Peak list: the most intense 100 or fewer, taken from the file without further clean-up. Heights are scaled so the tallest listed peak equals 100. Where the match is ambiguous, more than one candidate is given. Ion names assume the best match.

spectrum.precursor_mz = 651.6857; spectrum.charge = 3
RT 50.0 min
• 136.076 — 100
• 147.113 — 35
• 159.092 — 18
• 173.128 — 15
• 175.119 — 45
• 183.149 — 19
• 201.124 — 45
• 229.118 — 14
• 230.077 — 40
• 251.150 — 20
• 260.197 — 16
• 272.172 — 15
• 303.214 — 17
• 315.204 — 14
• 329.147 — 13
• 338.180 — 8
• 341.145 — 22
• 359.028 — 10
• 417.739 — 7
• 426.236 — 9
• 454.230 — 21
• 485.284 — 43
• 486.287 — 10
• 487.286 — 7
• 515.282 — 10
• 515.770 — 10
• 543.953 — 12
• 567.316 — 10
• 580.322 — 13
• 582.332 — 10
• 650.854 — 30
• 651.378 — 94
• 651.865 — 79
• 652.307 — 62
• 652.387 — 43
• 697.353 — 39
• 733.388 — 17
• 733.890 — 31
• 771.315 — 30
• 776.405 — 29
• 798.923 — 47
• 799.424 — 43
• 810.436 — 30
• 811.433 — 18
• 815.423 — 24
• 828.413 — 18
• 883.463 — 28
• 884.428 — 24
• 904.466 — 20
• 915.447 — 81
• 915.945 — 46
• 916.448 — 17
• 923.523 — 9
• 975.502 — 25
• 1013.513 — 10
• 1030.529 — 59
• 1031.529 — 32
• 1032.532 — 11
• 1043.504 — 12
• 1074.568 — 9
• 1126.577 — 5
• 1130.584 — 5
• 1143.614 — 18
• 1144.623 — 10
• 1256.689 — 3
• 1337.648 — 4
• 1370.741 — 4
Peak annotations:
- y_1, 147.113
- y_2, 260.197
- y_7, 883.463
- y_8, 1030.529
- y_8^2, 515.770
- y_9, 1143.614
- y_10, 1256.689
- y_11, 1370.741
- y_13^2, 798.923
- b_2, 229.118
- b_6, 697.353
- b_7, 810.436
- b_8, 923.523
- y_8-17, 1013.513
- a_2, 201.124
- int PEN, 341.145
- int PENL, 454.230
- int PENLL, 567.316
- y_13^2 iso1, 799.424
- b_7 iso1, 811.433
- y_8 iso1, 1031.529
- y_8 iso2, 1032.532
- y_9 iso1, 1144.623
Proposed peptides: {"DLKPENLLFDENHKLK": "99%"}
Chemical formula: C88H141N23O27; Calculated mass: 1952.0367 Da; Mass error: -0.7 ppm; Bond coverage: 9 of 15; Protein: Maternal embryonic leucine zipper kinase (Melk, Q61846); Position in protein: 132-147; Precursor neutral mass: 1952.035 Da; Residues whose order the peaks leave open: D1-L2, P4-E5, D10-K14

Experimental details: The sample originates from Mus musculus. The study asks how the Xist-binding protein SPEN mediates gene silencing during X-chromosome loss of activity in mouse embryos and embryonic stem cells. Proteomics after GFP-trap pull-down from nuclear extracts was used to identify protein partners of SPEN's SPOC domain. Enzyme: trypsin. The instrument in this experiment was Q Exactive HF-X; ions were fragmented by HCD.